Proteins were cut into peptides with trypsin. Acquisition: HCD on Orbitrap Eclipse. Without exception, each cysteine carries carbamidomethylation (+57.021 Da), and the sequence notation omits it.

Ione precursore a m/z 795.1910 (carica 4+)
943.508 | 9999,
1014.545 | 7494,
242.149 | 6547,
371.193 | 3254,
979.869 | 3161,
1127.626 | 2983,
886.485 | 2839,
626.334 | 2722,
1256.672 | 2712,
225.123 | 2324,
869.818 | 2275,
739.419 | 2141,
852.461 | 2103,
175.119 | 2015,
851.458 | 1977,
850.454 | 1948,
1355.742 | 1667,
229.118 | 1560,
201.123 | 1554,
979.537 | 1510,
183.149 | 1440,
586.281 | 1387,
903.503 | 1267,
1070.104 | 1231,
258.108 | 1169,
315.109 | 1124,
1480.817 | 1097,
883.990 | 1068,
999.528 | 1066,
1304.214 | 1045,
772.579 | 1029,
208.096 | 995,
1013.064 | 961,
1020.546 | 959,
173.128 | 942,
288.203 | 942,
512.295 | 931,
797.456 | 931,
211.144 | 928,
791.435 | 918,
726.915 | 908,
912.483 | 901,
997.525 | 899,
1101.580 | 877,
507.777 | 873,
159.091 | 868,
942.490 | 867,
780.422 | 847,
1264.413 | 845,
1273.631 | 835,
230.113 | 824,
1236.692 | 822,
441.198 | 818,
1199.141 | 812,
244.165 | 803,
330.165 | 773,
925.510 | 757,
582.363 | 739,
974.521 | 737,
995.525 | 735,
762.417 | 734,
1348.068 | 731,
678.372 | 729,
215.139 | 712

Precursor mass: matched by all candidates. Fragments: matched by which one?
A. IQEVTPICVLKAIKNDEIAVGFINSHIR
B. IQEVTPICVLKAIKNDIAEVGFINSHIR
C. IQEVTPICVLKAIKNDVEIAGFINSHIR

The answer is C. The b and y ions that match come to 17 for A, 17 for B and 21 for C.

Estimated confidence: 99%
Fragment matches:
m/z 943.508: y8
m/z 1014.545: y9
m/z 242.149: b2
m/z 371.193: b3
m/z 979.869: y26+++ isotope
m/z 1127.626: y10
m/z 886.485: y7
m/z 626.334: y5
m/z 1256.672: y11
m/z 225.123: b2-NH3
m/z 869.818: y23+++
m/z 739.419: y6
m/z 175.119: y1
m/z 1355.742: y12
m/z 229.118: int(EV)
m/z 201.123: int(VT)
m/z 979.537: y26+++
m/z 183.149: int(PI-CO)
m/z 903.503: y24+++
m/z 258.108: int(QE)
m/z 1304.214: y23++
m/z 1013.064: y18++
m/z 173.128: int(VT-CO)
m/z 288.203: y2
m/z 512.295: y4
m/z 211.144: int(PI)
m/z 997.525: y9-NH3
m/z 507.777: y9++
m/z 230.113: int(QE-CO)
m/z 1199.141: y21++
m/z 330.165: int(EVT)
m/z 678.372: y12++